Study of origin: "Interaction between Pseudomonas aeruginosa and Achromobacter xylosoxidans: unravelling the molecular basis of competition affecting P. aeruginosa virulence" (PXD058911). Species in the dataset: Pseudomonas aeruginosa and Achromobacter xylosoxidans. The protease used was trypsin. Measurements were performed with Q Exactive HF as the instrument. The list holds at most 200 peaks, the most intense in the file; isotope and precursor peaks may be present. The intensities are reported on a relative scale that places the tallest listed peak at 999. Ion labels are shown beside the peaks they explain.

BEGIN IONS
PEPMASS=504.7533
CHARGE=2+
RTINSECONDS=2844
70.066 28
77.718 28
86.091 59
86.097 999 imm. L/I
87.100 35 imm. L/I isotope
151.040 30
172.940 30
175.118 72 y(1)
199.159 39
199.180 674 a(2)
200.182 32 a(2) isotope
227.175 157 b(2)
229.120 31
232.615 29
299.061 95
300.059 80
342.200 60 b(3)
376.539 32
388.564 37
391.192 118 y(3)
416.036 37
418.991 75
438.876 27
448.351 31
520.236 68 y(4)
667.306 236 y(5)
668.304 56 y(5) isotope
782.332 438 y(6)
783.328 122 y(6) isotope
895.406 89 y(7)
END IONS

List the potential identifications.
{"LLDFESQ(deam)R": "98%"}